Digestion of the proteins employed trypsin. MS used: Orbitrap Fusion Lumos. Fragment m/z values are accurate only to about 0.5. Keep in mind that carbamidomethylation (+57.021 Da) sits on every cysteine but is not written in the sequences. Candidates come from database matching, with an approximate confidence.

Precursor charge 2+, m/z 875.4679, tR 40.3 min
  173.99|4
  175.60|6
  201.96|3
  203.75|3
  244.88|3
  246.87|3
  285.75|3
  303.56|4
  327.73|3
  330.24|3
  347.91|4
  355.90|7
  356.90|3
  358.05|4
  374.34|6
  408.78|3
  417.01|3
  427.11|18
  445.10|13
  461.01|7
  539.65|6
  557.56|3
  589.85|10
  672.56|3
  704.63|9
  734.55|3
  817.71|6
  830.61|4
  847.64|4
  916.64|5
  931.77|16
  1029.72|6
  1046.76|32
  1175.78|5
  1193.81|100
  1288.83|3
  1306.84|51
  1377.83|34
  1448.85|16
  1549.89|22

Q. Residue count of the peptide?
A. It has 16 residues.

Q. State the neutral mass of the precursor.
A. A neutral mass of 1748.921 Da follows from (m/z − 1.00728) × 2.

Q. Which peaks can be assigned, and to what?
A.
- y5, 589.85
- y7 +LD, 817.71
- y8 +N, 931.77
- y9 +D, 1046.76
- y10 +F, 1193.81
- y11 +I, 1306.84
- y12 +A, 1377.83
- y13 +A, 1448.85
- y14 +T, 1549.89
- b6, 557.56
- y10-H2O, 1175.78
- y11-H2O, 1288.83
- b6-H2O, 539.65
- b9-NH3, 916.64
- b7 or y6, 704.63

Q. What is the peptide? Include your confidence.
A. TVTAAIFDNLDELSIK 99%